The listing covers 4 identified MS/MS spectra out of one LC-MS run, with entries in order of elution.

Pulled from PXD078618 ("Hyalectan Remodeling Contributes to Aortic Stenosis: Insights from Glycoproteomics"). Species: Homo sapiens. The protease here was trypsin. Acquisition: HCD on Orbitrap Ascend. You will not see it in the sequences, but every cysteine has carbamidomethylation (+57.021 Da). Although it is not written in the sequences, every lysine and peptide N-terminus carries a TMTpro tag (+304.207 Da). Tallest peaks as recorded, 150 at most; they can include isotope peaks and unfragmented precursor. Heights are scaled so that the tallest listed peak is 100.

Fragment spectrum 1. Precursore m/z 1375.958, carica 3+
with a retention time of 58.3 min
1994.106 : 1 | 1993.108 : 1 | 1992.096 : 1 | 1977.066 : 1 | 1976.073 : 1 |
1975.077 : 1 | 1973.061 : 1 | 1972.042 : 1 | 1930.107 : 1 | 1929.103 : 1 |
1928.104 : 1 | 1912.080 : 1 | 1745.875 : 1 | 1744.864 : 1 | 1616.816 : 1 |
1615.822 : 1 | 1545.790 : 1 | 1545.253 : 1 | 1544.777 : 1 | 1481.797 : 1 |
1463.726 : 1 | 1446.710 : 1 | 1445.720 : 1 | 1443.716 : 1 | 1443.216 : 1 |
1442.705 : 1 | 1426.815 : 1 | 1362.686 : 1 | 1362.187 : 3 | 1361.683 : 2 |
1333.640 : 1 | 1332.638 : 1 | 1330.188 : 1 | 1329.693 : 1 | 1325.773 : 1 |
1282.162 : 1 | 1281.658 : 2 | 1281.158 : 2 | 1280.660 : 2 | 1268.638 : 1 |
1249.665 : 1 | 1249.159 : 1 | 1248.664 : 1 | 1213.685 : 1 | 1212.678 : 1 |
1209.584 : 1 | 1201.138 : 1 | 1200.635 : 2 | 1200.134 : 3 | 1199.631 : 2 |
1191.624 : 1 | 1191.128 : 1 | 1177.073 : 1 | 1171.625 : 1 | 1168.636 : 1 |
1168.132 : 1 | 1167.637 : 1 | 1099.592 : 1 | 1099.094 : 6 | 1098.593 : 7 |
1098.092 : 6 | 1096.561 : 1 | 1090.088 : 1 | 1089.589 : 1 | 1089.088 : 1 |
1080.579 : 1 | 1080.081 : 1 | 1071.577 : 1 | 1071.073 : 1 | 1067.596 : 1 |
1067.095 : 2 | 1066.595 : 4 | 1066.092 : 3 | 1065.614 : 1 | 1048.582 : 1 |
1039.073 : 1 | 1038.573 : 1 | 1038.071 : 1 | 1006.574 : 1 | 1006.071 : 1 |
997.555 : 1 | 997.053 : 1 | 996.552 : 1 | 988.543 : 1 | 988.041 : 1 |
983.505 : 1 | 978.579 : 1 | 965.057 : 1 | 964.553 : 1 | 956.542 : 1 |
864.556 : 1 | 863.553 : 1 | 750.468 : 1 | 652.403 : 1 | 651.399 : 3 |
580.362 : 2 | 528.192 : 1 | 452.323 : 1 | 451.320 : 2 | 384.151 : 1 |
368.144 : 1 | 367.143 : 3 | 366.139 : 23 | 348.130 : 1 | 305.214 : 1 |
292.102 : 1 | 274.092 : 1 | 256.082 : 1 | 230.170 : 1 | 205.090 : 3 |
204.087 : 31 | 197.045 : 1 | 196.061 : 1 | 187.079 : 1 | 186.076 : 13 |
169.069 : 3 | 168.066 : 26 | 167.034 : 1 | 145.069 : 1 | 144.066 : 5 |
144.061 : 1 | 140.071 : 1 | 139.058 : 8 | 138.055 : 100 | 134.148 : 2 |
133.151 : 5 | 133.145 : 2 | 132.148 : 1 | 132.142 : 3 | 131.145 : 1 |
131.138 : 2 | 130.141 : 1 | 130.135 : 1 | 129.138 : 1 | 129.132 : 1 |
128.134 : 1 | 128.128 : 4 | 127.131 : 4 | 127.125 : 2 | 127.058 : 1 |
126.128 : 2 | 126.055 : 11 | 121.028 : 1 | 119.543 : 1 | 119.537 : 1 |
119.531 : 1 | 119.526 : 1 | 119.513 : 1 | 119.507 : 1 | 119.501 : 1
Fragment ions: 126.13 -> reporter, 127.13 -> reporter, 127.13 -> reporter, 128.13 -> reporter, 128.13 -> reporter, 129.13 -> reporter, 129.14 -> reporter, 130.14 -> reporter, 130.14 -> reporter, 131.14 -> reporter, 131.15 -> reporter, 132.14 -> reporter, 132.15 -> reporter, 133.15 -> reporter, 133.15 -> reporter, 134.15 -> reporter, 138.06 -> oxonium HexNAc fragment, 139.06 -> oxonium HexNAc fragment isotope, 144.07 -> oxonium HexNAc fragment, 145.07 -> oxonium HexNAc fragment isotope, 168.07 -> oxonium HexNAc-2H2O, 169.07 -> oxonium HexNAc-2H2O isotope, 186.08 -> oxonium HexNAc-H2O, 187.08 -> oxonium HexNAc-H2O isotope, 204.09 -> oxonium HexNAc, 205.09 -> oxonium HexNAc isotope, 305.21 -> intact tag, 366.14 -> oxonium HexHexNAc, 367.14 -> oxonium HexHexNAc isotope, 368.14 -> oxonium HexHexNAc 2nd isotope, 451.32 -> y1, 452.32 -> y1 isotope, 528.19 -> oxonium Hex2HexNAc, 580.36 -> y2, 651.40 -> y3, 652.40 -> y3 isotope, 863.55 -> y5, 864.56 -> y5 isotope, 996.55 -> Y0++, 997.05 -> Y0++ isotope, 997.56 -> Y0++ 2nd isotope, 1065.61 -> y7, 1098.09 -> Y1++, 1098.59 -> Y1++ isotope, 1099.09 -> Y1++ 2nd isotope, 1099.59 -> Y1++ 3rd isotope, 1199.63 -> Y2++, 1200.13 -> Y2++ isotope, 1200.64 -> Y2++ 2nd isotope, 1201.14 -> Y2++ 3rd isotope, 1280.66 -> Y3++, 1281.16 -> Y3++ isotope, 1281.66 -> Y3++ 2nd isotope, 1282.16 -> Y3++ 3rd isotope, 1361.68 -> Y4++, 1362.19 -> Y4++ isotope, 1362.69 -> Y4++ 2nd isotope, 1992.10 -> Y0, 1993.11 -> Y0 isotope, 1994.11 -> Y0 2nd isotope
Proposed peptide: NM(ox)TLFSDLVAEK with an N-glycan of about 2134 Da, composition not settled - 90%
Observed mass: 4124.852 Da

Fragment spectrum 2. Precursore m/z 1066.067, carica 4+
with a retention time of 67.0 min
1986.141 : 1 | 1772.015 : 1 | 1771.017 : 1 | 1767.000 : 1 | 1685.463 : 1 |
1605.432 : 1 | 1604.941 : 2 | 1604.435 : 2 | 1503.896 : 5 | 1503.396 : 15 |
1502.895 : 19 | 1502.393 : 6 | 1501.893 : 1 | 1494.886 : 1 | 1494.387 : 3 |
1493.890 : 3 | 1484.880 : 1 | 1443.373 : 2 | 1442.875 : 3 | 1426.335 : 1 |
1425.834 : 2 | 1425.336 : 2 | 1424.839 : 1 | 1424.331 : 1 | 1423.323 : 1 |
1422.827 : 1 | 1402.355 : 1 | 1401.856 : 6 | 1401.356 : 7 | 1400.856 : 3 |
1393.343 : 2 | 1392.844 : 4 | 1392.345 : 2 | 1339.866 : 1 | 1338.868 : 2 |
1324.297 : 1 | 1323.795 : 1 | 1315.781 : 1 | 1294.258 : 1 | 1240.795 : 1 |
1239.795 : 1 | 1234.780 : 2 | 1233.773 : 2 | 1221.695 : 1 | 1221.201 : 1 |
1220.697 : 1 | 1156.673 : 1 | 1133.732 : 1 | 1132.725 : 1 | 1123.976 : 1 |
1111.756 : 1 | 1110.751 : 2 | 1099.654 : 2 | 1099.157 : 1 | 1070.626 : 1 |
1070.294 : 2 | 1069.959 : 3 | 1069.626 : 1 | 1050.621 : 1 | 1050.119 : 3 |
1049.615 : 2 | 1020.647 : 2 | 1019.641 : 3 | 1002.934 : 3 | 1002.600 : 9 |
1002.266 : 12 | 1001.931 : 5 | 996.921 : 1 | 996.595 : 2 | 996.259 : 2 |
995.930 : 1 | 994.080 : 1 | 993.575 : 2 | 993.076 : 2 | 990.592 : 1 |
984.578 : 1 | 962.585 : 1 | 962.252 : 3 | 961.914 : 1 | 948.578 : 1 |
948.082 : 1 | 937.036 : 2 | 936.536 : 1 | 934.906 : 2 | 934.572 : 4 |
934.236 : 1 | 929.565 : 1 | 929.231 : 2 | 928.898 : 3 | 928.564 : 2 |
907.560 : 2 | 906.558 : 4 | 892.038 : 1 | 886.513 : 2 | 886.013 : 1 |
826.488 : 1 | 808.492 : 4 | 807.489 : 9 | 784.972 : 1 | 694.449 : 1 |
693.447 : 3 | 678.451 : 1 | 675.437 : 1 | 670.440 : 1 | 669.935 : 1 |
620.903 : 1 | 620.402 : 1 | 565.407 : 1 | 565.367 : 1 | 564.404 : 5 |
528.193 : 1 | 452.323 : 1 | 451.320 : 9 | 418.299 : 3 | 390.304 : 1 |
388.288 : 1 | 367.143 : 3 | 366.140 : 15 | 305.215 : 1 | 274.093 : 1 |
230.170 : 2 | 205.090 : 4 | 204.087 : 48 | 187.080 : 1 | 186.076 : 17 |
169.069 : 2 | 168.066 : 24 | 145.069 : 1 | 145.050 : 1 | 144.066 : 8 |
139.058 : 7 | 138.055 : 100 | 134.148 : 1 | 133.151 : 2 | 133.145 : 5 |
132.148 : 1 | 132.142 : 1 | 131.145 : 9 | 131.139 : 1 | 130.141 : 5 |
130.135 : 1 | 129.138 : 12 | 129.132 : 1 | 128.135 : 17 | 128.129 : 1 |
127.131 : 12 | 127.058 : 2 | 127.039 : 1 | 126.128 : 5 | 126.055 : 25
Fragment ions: 126.13 -> reporter, 127.13 -> reporter, 128.13 -> reporter, 128.14 -> reporter, 129.13 -> reporter, 129.14 -> reporter, 130.14 -> reporter, 130.14 -> reporter, 131.14 -> reporter, 131.15 -> reporter, 132.14 -> reporter, 132.15 -> reporter, 133.15 -> reporter, 133.15 -> reporter, 134.15 -> reporter, 138.06 -> oxonium HexNAc fragment, 139.06 -> oxonium HexNAc fragment isotope, 144.07 -> oxonium HexNAc fragment, 145.07 -> oxonium HexNAc fragment isotope, 168.07 -> oxonium HexNAc-2H2O, 169.07 -> oxonium HexNAc-2H2O isotope, 186.08 -> oxonium HexNAc-H2O, 187.08 -> oxonium HexNAc-H2O isotope, 204.09 -> oxonium HexNAc, 205.09 -> oxonium HexNAc isotope, 305.22 -> intact tag, 366.14 -> oxonium HexHexNAc, 367.14 -> oxonium HexHexNAc isotope, 418.30 -> b1, 451.32 -> y1, 452.32 -> y1 isotope, 528.19 -> oxonium Hex2HexNAc, 564.40 -> y2, 565.37 -> b2, 565.41 -> y2 isotope, 620.40 -> b5++, 620.90 -> b5++ isotope, 669.94 -> b6++, 670.44 -> b6++ isotope, 675.44 -> y3-H2O, 678.45 -> b3, 693.45 -> y3, 694.45 -> y3 isotope, 807.49 -> y4, 808.49 -> y4 isotope, 906.56 -> y5, 907.56 -> y5 isotope, 934.24 -> Y0+++, 934.57 -> Y0+++ isotope, 934.91 -> Y0+++ 2nd isotope, 948.08 -> b11++, 948.58 -> b11++ isotope, 1001.93 -> Y1+++, 1002.27 -> Y1+++ isotope, 1002.60 -> Y1+++ 2nd isotope, 1002.93 -> Y1+++ 3rd isotope, 1019.64 -> y6, 1020.65 -> y6 isotope, 1069.63 -> Y2+++, 1069.96 -> Y2+++ isotope, 1070.29 -> Y2+++ 2nd isotope, 1070.63 -> Y2+++ 3rd isotope, 1110.75 -> b4, 1111.76 -> b4 isotope, 1132.73 -> y7, 1133.73 -> y7 isotope, 1233.77 -> y8, 1234.78 -> y8 isotope, 1239.80 -> b5, 1240.80 -> b5 isotope, 1338.87 -> b6, 1339.87 -> b6 isotope, 1400.86 -> Y0++, 1401.36 -> Y0++ isotope, 1401.86 -> Y0++ 2nd isotope, 1402.36 -> Y0++ 3rd isotope, 1502.39 -> Y1++, 1502.90 -> Y1++ isotope, 1503.40 -> Y1++ 2nd isotope, 1503.90 -> Y1++ 3rd isotope
Proposed peptide: IFLKEVNDTLLVNELK with an N-glycan of about 1461 Da, composition not settled - 90%
Observed mass: 4260.239 Da

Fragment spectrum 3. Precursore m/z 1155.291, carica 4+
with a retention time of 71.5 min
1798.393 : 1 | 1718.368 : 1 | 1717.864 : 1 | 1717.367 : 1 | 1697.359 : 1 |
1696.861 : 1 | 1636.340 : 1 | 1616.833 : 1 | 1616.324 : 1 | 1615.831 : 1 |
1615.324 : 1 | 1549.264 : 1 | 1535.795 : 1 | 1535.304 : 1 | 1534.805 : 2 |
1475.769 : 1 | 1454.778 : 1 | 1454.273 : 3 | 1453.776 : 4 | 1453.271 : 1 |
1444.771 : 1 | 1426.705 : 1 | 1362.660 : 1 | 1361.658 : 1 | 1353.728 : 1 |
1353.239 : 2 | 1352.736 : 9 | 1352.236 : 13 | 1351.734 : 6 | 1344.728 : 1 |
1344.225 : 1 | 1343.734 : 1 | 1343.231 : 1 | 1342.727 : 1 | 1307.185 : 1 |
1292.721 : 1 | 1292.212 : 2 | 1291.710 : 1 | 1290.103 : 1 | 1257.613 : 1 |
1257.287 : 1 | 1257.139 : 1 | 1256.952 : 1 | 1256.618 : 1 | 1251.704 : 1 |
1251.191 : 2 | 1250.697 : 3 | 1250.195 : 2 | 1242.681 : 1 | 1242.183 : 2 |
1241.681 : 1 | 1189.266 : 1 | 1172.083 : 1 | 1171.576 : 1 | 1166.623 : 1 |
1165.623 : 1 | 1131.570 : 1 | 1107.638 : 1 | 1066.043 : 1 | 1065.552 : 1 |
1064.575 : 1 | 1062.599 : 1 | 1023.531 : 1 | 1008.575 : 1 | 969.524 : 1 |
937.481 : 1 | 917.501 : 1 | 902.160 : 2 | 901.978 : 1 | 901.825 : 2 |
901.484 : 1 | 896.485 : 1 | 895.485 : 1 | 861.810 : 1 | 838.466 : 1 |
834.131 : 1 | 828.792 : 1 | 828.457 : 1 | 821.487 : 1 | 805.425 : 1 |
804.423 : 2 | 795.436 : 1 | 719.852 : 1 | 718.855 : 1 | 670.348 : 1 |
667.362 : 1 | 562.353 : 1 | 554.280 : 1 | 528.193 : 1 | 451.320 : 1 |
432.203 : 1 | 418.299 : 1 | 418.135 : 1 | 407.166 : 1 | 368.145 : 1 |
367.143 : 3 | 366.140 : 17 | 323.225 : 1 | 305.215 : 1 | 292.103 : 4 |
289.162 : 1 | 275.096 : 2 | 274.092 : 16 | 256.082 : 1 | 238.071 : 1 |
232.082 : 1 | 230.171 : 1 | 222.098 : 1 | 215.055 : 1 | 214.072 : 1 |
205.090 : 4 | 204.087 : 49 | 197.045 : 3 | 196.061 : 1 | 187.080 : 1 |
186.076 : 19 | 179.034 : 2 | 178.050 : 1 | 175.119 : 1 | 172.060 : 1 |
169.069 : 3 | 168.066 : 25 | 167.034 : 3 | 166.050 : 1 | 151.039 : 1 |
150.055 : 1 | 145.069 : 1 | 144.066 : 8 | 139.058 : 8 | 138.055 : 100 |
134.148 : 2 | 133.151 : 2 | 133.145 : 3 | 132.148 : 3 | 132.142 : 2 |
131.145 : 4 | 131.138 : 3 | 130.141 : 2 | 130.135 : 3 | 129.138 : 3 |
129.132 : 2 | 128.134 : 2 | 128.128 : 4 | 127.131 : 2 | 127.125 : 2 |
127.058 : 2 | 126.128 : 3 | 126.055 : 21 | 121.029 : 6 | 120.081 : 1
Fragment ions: 126.13 -> reporter, 127.13 -> reporter, 127.13 -> reporter, 128.13 -> reporter, 128.13 -> reporter, 129.13 -> reporter, 129.14 -> reporter, 130.14 -> reporter, 130.14 -> reporter, 131.14 -> reporter, 131.15 -> reporter, 132.14 -> reporter, 132.15 -> reporter, 133.15 -> reporter, 133.15 -> reporter, 134.15 -> reporter, 138.06 -> oxonium HexNAc fragment, 139.06 -> oxonium HexNAc fragment isotope, 144.07 -> oxonium HexNAc fragment, 145.07 -> oxonium HexNAc fragment isotope, 168.07 -> oxonium HexNAc-2H2O, 169.07 -> oxonium HexNAc-2H2O isotope, 186.08 -> oxonium HexNAc-H2O, 187.08 -> oxonium HexNAc-H2O isotope, 204.09 -> oxonium HexNAc, 205.09 -> oxonium HexNAc isotope, 274.09 -> oxonium NeuAc-H2O, 275.10 -> oxonium NeuAc-H2O isotope, 292.10 -> oxonium NeuAc, 305.22 -> intact tag, 366.14 -> oxonium HexHexNAc, 367.14 -> oxonium HexHexNAc isotope, 368.15 -> oxonium HexHexNAc 2nd isotope, 418.30 -> b1, 667.36 -> y5, 804.42 -> y6, 805.43 -> y6 isotope, 838.47 -> b5, 969.52 -> y16++, 1107.64 -> b8, 1250.20 -> Y0++, 1250.70 -> Y0++ isotope, 1251.19 -> Y0++ 2nd isotope, 1351.73 -> Y1++, 1352.24 -> Y1++ isotope, 1352.74 -> Y1++ 2nd isotope, 1353.24 -> Y1++ 3rd isotope, 1453.27 -> Y2++, 1453.78 -> Y2++ isotope, 1454.27 -> Y2++ 2nd isotope, 1454.78 -> Y2++ 3rd isotope
Proposed peptide: LGSFEGLVN(HexNAc5Hex5NeuAc1)LTFIHLQHNR at M+2 - 90%
Modified residues: an N-glycan of composition HexNAc5Hex5NeuAc1 on N9 | Molecular formula: C189[13C]7H312N36[15N]2O88 | Share of listed intensity explained: 75% | Observed mass: 4617.135 Da (M+2 peak)

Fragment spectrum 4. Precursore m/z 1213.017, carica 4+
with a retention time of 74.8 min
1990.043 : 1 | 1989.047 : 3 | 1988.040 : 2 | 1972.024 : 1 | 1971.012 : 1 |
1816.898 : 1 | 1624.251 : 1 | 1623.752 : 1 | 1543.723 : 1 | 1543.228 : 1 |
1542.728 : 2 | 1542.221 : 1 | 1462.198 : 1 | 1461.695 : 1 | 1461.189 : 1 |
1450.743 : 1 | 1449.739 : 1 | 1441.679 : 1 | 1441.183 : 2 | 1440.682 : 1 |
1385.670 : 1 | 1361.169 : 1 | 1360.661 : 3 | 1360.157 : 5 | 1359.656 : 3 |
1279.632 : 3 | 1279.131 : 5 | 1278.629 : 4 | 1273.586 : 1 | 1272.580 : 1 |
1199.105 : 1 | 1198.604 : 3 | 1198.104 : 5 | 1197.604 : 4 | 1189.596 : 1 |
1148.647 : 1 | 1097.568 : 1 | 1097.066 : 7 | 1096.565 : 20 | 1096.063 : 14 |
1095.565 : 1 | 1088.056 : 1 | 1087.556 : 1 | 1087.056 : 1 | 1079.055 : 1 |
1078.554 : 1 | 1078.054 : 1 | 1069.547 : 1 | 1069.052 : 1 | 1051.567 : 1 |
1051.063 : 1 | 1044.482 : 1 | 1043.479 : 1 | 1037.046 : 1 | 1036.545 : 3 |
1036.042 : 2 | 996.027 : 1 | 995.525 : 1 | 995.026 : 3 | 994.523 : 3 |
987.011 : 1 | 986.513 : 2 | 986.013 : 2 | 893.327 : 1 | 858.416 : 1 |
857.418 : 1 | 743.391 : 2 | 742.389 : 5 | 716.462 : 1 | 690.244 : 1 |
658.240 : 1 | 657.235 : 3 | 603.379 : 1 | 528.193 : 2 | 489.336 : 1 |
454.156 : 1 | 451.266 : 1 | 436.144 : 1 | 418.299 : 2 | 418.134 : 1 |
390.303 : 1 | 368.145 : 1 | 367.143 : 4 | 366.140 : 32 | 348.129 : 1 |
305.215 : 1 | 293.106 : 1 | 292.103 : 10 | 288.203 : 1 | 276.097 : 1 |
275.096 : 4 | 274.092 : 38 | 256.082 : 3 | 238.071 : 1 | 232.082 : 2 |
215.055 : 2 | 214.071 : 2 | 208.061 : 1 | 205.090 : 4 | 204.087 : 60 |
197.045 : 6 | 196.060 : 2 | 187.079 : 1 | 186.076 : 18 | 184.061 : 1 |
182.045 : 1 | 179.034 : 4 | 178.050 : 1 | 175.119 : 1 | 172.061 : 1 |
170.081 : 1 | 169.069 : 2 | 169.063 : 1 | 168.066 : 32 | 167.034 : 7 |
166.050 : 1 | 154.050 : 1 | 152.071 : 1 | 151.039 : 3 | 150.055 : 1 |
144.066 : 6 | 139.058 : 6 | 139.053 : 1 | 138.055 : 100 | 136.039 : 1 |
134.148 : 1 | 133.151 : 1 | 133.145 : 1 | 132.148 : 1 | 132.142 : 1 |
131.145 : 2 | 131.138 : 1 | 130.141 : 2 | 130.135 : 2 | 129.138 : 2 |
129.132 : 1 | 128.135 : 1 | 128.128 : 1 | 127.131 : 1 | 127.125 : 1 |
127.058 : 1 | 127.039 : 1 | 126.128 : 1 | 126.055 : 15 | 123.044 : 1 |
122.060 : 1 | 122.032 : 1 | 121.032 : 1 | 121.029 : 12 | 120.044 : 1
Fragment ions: 126.13 -> reporter, 127.13 -> reporter, 127.13 -> reporter, 128.13 -> reporter, 128.14 -> reporter, 129.13 -> reporter, 129.14 -> reporter, 130.14 -> reporter, 130.14 -> reporter, 131.14 -> reporter, 131.15 -> reporter, 132.14 -> reporter, 132.15 -> reporter, 133.15 -> reporter, 133.15 -> reporter, 134.15 -> reporter, 138.06 -> oxonium HexNAc fragment, 139.06 -> oxonium HexNAc fragment isotope, 144.07 -> oxonium HexNAc fragment, 168.07 -> oxonium HexNAc-2H2O, 169.07 -> oxonium HexNAc-2H2O isotope, 175.12 -> y1, 186.08 -> oxonium HexNAc-H2O, 187.08 -> oxonium HexNAc-H2O isotope, 204.09 -> oxonium HexNAc, 205.09 -> oxonium HexNAc isotope, 274.09 -> oxonium NeuAc-H2O, 275.10 -> oxonium NeuAc-H2O isotope, 276.10 -> oxonium NeuAc-H2O 2nd isotope, 292.10 -> oxonium NeuAc, 293.11 -> oxonium NeuAc isotope, 305.22 -> intact tag, 366.14 -> oxonium HexHexNAc, 367.14 -> oxonium HexHexNAc isotope, 368.15 -> oxonium HexHexNAc 2nd isotope, 418.30 -> b1, 528.19 -> oxonium Hex2HexNAc, 657.24 -> oxonium HexHexNAcNeuAc, 658.24 -> oxonium HexHexNAcNeuAc isotope, 742.39 -> y5, 743.39 -> y5 isotope, 857.42 -> y6, 858.42 -> y6 isotope, 994.52 -> Y0++, 995.03 -> Y0++ isotope, 995.53 -> Y0++ 2nd isotope, 996.03 -> Y0++ 3rd isotope, 1043.48 -> y8, 1044.48 -> y8 isotope, 1096.06 -> Y1++, 1096.57 -> Y1++ isotope, 1097.07 -> Y1++ 2nd isotope, 1097.57 -> Y1++ 3rd isotope, 1197.60 -> Y2++, 1198.10 -> Y2++ isotope, 1198.60 -> Y2++ 2nd isotope, 1199.11 -> Y2++ 3rd isotope, 1272.58 -> y10, 1273.59 -> y10 isotope, 1278.63 -> Y3++, 1279.13 -> Y3++ isotope, 1279.63 -> Y3++ 2nd isotope, 1359.66 -> Y4++, 1360.16 -> Y4++ isotope, 1360.66 -> Y4++ 2nd isotope, 1361.17 -> Y4++ 3rd isotope, 1988.04 -> Y0, 1989.05 -> Y0 isotope, 1990.04 -> Y0 2nd isotope
Proposed peptide: LAN(HexNAc5Hex6NeuAc3)LTQGEDQYYLR - 90%
Modified residues: an N-glycan of composition HexNAc5Hex6NeuAc3 on N3 | Molecular formula: C191[13C]7H315N29[15N]2O107 | Share of listed intensity explained: 79% | Observed mass: 4848.039 Da